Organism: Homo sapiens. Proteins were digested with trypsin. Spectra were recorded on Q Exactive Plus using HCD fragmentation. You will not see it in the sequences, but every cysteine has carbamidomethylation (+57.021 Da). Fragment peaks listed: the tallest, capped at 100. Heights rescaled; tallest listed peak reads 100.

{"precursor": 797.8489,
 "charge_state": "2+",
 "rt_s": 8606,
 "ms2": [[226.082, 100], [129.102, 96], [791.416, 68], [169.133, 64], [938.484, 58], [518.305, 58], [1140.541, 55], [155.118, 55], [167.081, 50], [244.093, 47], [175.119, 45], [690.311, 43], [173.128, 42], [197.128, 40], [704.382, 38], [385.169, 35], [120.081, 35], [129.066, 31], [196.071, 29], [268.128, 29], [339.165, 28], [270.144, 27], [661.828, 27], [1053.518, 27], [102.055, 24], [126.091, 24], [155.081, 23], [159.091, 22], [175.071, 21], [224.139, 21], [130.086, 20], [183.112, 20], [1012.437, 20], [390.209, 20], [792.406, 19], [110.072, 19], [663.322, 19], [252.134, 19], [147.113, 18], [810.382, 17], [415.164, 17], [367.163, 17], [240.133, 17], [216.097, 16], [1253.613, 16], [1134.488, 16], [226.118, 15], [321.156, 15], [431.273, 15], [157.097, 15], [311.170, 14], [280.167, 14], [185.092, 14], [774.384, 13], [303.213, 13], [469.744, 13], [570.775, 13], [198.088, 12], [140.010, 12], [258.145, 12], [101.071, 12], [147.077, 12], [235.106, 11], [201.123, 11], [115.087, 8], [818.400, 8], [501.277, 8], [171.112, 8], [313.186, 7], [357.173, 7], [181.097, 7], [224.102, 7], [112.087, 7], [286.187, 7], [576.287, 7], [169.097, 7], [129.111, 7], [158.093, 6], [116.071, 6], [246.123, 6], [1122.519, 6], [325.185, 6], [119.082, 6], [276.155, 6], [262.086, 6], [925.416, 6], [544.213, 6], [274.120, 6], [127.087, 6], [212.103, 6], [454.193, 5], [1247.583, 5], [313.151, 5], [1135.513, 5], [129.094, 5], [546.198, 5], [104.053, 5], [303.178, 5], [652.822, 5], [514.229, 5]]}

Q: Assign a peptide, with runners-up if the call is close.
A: SSS(+79.97)LSDFSWSQRK
Probability: 98%

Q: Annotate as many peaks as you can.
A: y1 147.11 | y2 303.21 | y3 431.27 | y4 518.31 | y5 704.38 | y6 791.42 | y7 938.48 | y7++ 469.74 | y8 1053.52 | y9 1140.54 | y9++ 570.78 | b2 175.07 | y1-H2O 129.10 | y1-NH3 130.09 | y2-NH3 286.19 | y4-NH3 501.28 | y6-NH3 774.38 | y11-H3PO4++ 661.83 | b3-H3PO4 244.09 | b4-H3PO4 357.17 | a2 147.08 | Q immonium 101.07 | R-NH3 immonium 112.09 | F immonium 120.08 | W immonium 159.09

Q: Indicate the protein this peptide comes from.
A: Cytohesin-interacting protein (CYTIP, O60759), residues 64 to 76.

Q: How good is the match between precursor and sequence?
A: A theoretical m/z of 797.8485 puts the error at +0.5 ppm.